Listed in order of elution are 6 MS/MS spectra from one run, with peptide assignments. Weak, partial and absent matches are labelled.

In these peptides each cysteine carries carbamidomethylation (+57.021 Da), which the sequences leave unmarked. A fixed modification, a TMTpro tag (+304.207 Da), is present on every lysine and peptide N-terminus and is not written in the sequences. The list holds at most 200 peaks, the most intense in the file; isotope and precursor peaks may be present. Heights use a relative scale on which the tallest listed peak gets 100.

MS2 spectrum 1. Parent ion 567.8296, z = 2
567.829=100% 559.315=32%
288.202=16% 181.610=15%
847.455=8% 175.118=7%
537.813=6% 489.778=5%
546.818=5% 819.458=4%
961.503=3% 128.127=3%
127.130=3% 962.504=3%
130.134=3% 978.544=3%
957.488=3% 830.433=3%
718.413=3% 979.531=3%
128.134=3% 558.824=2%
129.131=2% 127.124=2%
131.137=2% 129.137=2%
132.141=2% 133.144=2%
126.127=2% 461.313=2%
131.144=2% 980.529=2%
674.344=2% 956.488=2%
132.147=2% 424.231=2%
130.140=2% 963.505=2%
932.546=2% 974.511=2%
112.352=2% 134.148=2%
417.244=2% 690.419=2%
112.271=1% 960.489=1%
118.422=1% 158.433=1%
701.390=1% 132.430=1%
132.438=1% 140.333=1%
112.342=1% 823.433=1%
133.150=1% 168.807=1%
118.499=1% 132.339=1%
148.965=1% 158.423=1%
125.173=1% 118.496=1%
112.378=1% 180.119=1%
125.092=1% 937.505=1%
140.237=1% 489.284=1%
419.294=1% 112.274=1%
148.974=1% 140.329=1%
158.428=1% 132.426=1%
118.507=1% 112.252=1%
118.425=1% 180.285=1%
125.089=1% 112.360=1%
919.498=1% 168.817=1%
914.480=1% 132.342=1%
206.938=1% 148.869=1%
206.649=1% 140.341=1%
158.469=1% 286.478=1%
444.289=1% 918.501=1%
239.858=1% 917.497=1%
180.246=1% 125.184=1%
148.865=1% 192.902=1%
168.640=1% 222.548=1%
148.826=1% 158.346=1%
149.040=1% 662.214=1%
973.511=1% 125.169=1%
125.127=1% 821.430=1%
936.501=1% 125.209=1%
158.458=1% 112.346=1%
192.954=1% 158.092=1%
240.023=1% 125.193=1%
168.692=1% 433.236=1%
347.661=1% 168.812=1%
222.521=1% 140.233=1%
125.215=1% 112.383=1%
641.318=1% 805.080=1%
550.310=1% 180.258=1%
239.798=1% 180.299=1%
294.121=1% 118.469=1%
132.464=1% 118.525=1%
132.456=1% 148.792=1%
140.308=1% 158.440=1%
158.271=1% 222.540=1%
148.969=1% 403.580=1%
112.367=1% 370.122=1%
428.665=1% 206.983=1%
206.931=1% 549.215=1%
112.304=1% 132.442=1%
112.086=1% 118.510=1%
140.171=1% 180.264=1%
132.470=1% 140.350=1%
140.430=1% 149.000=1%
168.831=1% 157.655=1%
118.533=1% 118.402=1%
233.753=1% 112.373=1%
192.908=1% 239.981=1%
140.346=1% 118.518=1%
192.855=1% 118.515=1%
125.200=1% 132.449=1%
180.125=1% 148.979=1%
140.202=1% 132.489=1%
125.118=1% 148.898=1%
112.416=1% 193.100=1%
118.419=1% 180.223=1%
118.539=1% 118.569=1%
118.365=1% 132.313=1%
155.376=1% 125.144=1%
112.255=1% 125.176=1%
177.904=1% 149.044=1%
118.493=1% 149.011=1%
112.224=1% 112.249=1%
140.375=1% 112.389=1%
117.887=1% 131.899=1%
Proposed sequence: REGAEIR
P(correct): 60%
Other candidates: another sequence or form, 40%
Peak identities: 112.086 [imm. R-NH3], 126.127 [reporter], 127.124 [reporter], 127.130 [reporter], 128.127 [reporter], 128.134 [reporter], 129.131 [reporter], 129.137 [reporter], 130.134 [reporter], 130.140 [reporter], 131.137 [reporter], 131.144 [reporter], 132.141 [reporter], 132.147 [reporter], 133.144 [reporter], 133.150 [reporter], 134.148 [reporter], 158.092 [y1-NH3], 175.118 [y1], 288.202 [y2], 417.244 [y3], 424.231 [b5 2+], 461.313 [b1], 558.824 [precursor-H2O 2+], 559.315 [precursor-NH3 2+], 567.829 [precursor 2+], 674.344 [y6], 690.419 [a4], 701.390 [b4-NH3], 718.413 [b4], 819.458 [a5], 830.433 [b5-NH3], 847.455 [b5]

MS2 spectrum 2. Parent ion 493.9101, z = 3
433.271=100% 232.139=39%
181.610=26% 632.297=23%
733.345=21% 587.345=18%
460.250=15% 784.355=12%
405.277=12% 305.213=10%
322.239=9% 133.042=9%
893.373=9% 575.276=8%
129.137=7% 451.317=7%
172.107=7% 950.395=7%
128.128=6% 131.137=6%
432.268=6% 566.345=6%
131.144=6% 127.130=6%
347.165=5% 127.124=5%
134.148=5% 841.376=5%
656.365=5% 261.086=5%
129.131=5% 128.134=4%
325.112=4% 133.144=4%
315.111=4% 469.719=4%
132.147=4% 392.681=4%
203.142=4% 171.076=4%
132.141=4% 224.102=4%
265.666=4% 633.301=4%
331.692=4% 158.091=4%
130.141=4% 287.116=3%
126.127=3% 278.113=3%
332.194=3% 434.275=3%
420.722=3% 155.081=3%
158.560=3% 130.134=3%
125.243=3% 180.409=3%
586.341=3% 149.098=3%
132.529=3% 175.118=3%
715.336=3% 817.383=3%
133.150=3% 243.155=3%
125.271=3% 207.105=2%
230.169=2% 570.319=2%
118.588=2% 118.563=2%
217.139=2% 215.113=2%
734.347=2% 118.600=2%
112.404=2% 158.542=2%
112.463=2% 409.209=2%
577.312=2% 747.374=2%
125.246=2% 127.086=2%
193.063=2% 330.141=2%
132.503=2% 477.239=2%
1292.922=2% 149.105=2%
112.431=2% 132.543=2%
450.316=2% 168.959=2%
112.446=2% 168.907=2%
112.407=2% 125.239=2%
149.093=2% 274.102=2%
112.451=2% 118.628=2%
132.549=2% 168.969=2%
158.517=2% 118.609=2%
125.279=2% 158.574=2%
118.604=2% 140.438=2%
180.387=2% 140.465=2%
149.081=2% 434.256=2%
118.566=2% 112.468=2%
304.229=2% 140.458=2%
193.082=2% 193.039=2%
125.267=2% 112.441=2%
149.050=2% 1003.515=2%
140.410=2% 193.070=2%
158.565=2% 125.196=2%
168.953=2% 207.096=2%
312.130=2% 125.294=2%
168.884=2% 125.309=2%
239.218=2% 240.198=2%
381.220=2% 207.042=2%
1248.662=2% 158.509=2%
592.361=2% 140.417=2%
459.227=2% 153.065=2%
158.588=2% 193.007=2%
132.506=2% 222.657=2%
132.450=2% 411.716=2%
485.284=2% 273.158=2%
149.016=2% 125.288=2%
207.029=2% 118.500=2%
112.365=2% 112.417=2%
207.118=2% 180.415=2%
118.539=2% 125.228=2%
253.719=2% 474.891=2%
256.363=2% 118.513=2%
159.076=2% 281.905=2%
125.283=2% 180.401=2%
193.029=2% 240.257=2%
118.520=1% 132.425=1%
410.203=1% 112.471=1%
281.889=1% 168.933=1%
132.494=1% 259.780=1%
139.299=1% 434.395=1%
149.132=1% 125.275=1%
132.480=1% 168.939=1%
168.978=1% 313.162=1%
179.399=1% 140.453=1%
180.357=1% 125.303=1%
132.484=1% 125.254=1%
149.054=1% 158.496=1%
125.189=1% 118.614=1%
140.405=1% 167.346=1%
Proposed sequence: QPGCTGDLDGR
P(correct): 99%
Calculated mass: 1478.7108 Da
Organism: Homo sapiens
Peak identities: 126.127 [reporter], 127.086 [PG-CO internal], 127.124 [reporter], 127.130 [reporter], 128.128 [reporter], 128.134 [reporter], 129.131 [reporter], 129.137 [reporter], 130.134 [reporter], 130.141 [reporter], 131.137 [reporter], 131.144 [reporter], 132.141 [reporter], 132.147 [reporter], 133.042 [imm. C(cam)], 133.144 [reporter], 133.150 [reporter], 134.148 [reporter], 155.081 [PG internal], 158.091 [y1-NH3], 159.076 [TG internal], 175.118 [y1], 215.113 [y2-NH3], 232.139 [y2], 274.102 [TGD internal], 305.213 [cleaved tag], 315.111 [PGC internal], 330.141 [y3-NH3], 347.165 [y3], 405.277 [a1], 433.271 [b1], 434.275 [b1 iso1], 460.250 [y4], 570.319 [b3-NH3], 575.276 [y5], 587.345 [b3], 632.297 [y6], 633.301 [y6 iso1], 715.336 [y7-H2O], 733.345 [y7], 734.347 [y7 iso1], 747.374 [b4], 893.373 [y8], 950.395 [y9]

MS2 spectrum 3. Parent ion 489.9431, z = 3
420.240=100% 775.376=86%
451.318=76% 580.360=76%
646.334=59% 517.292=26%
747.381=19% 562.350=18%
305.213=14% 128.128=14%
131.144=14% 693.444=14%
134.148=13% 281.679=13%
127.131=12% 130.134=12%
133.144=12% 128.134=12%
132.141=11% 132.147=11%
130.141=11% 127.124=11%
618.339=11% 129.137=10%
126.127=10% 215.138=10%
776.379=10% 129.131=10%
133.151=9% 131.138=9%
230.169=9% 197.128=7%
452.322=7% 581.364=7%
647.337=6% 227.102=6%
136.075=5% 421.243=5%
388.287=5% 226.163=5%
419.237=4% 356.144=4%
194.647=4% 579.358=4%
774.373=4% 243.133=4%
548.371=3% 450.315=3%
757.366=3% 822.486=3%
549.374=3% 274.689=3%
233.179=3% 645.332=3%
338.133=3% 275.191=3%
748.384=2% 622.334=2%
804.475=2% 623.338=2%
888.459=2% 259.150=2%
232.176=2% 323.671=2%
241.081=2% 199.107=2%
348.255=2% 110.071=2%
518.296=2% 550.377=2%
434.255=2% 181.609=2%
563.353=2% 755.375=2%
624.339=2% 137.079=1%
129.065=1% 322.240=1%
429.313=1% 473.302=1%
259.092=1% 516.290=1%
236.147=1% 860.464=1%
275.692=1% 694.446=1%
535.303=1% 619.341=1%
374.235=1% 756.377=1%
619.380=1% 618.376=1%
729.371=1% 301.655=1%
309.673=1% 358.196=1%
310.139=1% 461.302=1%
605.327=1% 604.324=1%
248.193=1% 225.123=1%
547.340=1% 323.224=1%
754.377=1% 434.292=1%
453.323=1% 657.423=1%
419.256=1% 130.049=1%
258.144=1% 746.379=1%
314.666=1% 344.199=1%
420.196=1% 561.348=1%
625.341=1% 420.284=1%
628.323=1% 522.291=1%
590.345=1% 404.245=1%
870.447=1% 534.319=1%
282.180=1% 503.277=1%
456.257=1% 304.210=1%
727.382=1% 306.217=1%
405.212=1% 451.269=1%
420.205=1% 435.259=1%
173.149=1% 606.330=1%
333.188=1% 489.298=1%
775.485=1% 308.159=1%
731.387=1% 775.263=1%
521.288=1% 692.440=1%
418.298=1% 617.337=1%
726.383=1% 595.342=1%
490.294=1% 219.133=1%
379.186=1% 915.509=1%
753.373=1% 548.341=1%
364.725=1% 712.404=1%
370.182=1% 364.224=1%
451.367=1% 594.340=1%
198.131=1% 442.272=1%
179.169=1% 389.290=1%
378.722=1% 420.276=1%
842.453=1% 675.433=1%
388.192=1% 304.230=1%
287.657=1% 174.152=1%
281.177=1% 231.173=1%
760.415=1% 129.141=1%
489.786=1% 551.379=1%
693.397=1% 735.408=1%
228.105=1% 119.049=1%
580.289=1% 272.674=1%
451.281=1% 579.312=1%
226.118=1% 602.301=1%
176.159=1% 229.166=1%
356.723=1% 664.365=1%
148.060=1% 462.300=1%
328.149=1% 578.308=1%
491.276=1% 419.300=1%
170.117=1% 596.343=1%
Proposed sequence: DPEEIEK
P(correct): 90%
Other candidates: DPEELEK, 5%
The sequence fits with Ile and with Leu.
Calculated mass: 1466.8114 Da
Peak identities (top candidate): 126.127 [reporter], 127.124 [reporter], 127.131 [reporter], 128.128 [reporter], 128.134 [reporter], 129.131 [reporter], 129.137 [reporter], 129.141 [reporter], 130.134 [reporter], 130.141 [reporter], 131.138 [reporter], 131.144 [reporter], 132.141 [reporter], 132.147 [reporter], 133.144 [reporter], 133.151 [reporter], 134.148 [reporter], 199.107 [PE-CO internal], 215.138 [EI-CO internal], 225.123 [EI-H2O internal], 226.163 [y1 2+], 227.102 [PE internal], 228.105 [PE internal iso1], 241.081 [EE-H2O internal], 243.133 [EI internal], 259.092 [EE internal], 281.679 [y2-H2O 2+], 282.180 [y2-H2O 2+ iso1], 305.213 [cleaved tag], 306.217 [cleaved tag iso1], 338.133 [PEE-H2O internal], 356.144 [PEE internal], 420.240 [b1], 421.243 [b1 iso1], 434.292 [y1-NH3], 451.318 [y1], 452.322 [y1 iso1], 453.323 [y1 iso2], 517.292 [b2], 518.296 [b2 iso1], 562.350 [y2-H2O], 563.353 [y2-H2O iso1], 580.360 [y2], 581.364 [y2 iso1], 618.339 [a3], 619.341 [a3 iso1], 628.323 [b3-H2O], 646.334 [b3], 647.337 [b3 iso1], 675.433 [y3-H2O], 693.444 [y3], 694.446 [y3 iso1], 747.381 [a4], 748.384 [a4 iso1], 757.366 [b4-H2O], 775.376 [b4], 776.379 [b4 iso1], 804.475 [y4-H2O], 822.486 [y4], 860.464 [a5], 870.447 [b5-H2O], 888.459 [b5]

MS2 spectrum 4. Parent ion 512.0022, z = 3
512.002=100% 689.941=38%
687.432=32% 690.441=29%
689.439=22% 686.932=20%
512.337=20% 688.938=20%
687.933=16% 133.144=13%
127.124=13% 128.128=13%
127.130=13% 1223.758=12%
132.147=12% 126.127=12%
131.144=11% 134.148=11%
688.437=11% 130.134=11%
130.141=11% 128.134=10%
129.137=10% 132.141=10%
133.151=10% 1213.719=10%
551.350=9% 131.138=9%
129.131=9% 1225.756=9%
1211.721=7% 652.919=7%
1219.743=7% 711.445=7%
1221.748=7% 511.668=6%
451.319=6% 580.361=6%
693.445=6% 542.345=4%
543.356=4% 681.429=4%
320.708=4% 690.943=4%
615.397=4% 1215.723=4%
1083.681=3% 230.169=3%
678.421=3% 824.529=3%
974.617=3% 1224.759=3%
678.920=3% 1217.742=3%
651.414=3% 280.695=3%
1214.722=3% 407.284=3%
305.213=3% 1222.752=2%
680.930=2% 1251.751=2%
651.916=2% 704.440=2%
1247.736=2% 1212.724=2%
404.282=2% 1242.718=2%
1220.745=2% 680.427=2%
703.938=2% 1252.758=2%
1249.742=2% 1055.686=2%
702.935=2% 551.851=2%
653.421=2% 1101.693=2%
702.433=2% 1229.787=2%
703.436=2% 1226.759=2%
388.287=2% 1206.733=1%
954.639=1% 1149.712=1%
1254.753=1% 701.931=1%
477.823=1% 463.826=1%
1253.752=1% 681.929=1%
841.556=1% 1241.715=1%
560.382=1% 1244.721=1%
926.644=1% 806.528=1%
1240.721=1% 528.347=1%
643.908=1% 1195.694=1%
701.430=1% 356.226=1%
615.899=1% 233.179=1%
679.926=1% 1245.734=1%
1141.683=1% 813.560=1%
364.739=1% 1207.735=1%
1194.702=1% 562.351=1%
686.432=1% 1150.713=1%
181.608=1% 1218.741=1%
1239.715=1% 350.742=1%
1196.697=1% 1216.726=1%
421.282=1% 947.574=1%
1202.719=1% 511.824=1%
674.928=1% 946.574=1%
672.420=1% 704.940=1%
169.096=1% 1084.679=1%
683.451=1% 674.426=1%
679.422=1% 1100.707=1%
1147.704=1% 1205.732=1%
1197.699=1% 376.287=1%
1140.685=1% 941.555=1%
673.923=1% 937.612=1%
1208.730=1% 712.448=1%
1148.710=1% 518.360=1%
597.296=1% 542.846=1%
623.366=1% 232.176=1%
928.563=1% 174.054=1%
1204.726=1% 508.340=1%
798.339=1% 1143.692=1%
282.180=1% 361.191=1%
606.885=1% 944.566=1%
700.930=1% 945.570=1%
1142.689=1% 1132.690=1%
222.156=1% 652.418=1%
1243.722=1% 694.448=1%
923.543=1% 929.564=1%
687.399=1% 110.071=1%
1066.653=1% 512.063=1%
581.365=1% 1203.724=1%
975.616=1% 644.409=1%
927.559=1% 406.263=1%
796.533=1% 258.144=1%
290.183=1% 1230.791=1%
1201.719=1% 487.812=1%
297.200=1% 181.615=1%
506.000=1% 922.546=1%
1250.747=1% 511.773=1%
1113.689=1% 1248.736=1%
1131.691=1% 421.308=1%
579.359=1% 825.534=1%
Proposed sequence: ILGPRLEK
P(correct): 80%
Other candidates: another sequence or form, 20%
Peak identities: 126.127 [reporter], 127.124 [reporter], 127.130 [reporter], 128.128 [reporter], 128.134 [reporter], 129.131 [reporter], 129.137 [reporter], 130.134 [reporter], 130.141 [reporter], 131.138 [reporter], 131.144 [reporter], 132.141 [reporter], 132.147 [reporter], 133.144 [reporter], 133.151 [reporter], 134.148 [reporter], 305.213 [cleaved tag], 421.282 [b5 2+], 451.319 [y1], 477.823 [b6 2+], 506.000 [precursor-H2O 3+], 512.002 [precursor 3+], 512.337 [precursor 3+ iso1], 542.345 [b7 2+], 542.846 [b7 2+ iso1], 562.351 [y2-H2O], 580.361 [y2], 581.365 [y2 iso1], 693.445 [y3], 694.448 [y3 iso1], 813.560 [a5], 824.529 [b5-NH3], 825.534 [b5-NH3 iso1], 841.556 [b5], 926.644 [a6], 937.612 [b6-NH3], 954.639 [b6], 1055.686 [a7], 1066.653 [b7-NH3], 1083.681 [b7], 1084.679 [b7 iso1]

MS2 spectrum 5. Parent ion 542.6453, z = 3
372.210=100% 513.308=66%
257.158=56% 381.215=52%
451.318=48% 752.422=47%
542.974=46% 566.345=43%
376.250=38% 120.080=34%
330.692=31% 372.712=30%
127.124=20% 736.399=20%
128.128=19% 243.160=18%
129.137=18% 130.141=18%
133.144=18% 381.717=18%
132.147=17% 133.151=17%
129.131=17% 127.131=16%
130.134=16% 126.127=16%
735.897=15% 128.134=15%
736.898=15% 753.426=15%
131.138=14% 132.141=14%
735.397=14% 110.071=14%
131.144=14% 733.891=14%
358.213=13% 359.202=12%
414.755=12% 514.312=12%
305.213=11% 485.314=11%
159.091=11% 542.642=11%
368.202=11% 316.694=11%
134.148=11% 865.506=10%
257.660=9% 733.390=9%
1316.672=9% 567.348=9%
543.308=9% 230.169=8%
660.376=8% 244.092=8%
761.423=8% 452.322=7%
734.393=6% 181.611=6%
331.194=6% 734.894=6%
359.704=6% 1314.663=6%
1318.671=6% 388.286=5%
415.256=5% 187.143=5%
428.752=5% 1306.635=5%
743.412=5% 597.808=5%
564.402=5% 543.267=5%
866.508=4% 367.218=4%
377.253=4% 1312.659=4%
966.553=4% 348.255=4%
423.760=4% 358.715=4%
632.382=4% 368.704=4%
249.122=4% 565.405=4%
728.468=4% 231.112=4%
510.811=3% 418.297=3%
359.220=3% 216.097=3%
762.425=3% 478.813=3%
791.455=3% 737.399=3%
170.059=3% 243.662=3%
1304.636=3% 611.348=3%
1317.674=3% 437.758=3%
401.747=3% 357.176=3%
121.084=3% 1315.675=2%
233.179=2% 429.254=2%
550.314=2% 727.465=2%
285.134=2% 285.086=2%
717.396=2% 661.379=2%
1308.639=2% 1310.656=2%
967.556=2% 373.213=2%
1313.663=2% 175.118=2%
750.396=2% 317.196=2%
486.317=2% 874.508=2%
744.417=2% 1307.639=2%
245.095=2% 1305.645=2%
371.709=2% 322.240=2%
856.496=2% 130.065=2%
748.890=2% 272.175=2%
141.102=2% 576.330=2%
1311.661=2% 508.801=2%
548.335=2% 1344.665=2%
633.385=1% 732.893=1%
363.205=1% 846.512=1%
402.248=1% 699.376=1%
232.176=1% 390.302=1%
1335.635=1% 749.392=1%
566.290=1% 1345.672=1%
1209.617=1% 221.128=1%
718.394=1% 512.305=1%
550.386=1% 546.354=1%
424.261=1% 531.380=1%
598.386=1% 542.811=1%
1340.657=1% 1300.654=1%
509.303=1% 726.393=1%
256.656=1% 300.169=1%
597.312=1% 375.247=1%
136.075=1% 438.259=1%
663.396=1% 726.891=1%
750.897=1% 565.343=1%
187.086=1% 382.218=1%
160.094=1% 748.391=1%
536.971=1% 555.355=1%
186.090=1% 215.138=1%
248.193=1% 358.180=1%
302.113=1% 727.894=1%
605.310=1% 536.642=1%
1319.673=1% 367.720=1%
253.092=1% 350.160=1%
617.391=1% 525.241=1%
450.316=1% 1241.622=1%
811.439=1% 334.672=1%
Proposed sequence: AHFTIWDK
P(correct): 99%
Calculated mass: 1624.9223 Da
Organism: Homo sapiens
Peak identities: 110.071 [imm. H], 120.080 [imm. F], 121.084 [imm. F iso1], 126.127 [reporter], 127.124 [reporter], 127.131 [reporter], 128.128 [reporter], 128.134 [reporter], 129.131 [reporter], 129.137 [reporter], 130.134 [reporter], 130.141 [reporter], 131.138 [reporter], 131.144 [reporter], 132.141 [reporter], 132.147 [reporter], 133.144 [reporter], 133.151 [reporter], 134.148 [reporter], 159.091 [imm. W], 160.094 [imm. W iso1], 187.143 [TI-CO internal], 215.138 [TI internal], 221.128 [FT-CO internal], 231.112 [FT-H2O internal], 249.122 [FT internal], 257.158 [b2 2+], 257.660 [b2 2+ iso1], 272.175 [IW-CO internal], 285.134 [HF internal], 300.169 [IW internal], 302.113 [WD internal], 305.213 [cleaved tag], 330.692 [b3 2+], 331.194 [b3 2+ iso1], 348.255 [a1], 368.202 [y3-NH3 2+], 368.704 [y3-NH3 2+ iso1], 372.210 [b4-H2O 2+], 372.712 [b4-H2O 2+ iso1], 373.213 [b4-H2O 2+ iso2], 376.250 [b1], 377.253 [b1 iso1], 381.215 [b4 2+], 381.717 [b4 2+ iso1], 382.218 [b4 2+ iso2], 428.752 [b5-H2O 2+], 429.254 [b5-H2O 2+ iso1], 437.758 [b5 2+], 438.259 [b5 2+ iso1], 451.318 [y1], 452.322 [y1 iso1], 485.314 [a2], 486.317 [a2 iso1], 513.308 [b2], 514.312 [b2 iso1], 536.642 [precursor-H2O 3+], 542.642 [precursor 3+], 548.335 [y2-H2O], 566.345 [y2], 567.348 [y2 iso1], 632.382 [a3], 633.385 [a3 iso1], 660.376 [b3], 661.379 [b3 iso1], 735.397 [y3-NH3], 743.412 [b4-H2O], 744.417 [b4-H2O iso1], 752.422 [y3], 753.426 [y3 iso1], 761.423 [b4], 762.425 [b4 iso1], 846.512 [a5], 856.496 [b5-H2O], 865.506 [y4], 866.508 [y4 iso1], 874.508 [b5], 966.553 [y5], 967.556 [y5 iso1]

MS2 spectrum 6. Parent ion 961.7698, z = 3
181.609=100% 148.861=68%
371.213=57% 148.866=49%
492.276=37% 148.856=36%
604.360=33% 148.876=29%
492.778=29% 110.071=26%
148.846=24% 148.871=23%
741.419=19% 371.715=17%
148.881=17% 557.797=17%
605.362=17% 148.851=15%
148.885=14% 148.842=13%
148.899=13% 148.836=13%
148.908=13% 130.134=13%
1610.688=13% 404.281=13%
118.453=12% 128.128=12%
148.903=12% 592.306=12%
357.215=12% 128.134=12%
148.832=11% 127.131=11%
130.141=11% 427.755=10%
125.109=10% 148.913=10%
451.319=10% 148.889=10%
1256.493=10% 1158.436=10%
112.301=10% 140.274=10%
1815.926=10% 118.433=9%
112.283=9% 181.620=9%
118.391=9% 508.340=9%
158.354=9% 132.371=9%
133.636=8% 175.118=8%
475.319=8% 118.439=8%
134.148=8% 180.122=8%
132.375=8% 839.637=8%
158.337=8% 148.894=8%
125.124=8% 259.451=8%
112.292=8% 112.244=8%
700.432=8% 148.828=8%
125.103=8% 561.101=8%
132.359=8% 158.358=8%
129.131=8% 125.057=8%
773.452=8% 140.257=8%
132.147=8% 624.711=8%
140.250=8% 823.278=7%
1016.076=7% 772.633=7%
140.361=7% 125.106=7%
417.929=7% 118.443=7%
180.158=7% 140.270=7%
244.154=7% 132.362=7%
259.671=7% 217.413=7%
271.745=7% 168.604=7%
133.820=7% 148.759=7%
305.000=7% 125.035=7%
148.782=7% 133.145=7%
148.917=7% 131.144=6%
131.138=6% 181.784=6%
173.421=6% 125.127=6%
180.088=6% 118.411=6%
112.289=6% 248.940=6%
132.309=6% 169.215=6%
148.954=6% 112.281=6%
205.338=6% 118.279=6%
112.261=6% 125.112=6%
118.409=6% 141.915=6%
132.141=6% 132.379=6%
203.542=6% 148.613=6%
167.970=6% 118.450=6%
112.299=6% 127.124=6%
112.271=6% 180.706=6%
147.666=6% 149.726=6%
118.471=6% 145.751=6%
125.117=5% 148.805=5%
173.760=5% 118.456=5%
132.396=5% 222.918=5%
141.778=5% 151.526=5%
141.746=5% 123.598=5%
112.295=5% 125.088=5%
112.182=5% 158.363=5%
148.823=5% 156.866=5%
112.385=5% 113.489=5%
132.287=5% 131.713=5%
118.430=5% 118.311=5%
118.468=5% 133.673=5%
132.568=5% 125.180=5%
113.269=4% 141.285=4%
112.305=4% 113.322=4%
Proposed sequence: VAEHLEMCPASVVCCTMEWNR
P(correct): 90%
Calculated mass: 2882.2967 Da
Organism: Homo sapiens
Peak identities: 110.071 [imm. H], 127.124 [reporter], 127.131 [reporter], 128.128 [reporter], 128.134 [reporter], 129.131 [reporter], 130.134 [reporter], 130.141 [reporter], 131.138 [reporter], 131.144 [reporter], 132.141 [reporter], 132.147 [reporter], 133.145 [reporter], 134.148 [reporter], 175.118 [y1], 371.213 [b4 2+], 371.715 [b4 2+ iso1], 404.281 [b1], 427.755 [b5 2+], 475.319 [b2], 492.276 [b6 2+], 492.778 [b6 2+ iso1], 557.797 [b7 2+], 604.360 [b3], 605.362 [b3 iso1], 741.419 [b4]

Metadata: The sample comes from Homo sapiens. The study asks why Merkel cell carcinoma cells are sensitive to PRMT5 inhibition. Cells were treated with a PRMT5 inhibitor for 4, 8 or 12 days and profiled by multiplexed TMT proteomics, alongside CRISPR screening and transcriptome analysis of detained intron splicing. Sample details: material: Merkel cell carcinoma cells. The digesting enzyme was trypsin. Fragmentation by HCD; spectra measured on Orbitrap Eclipse.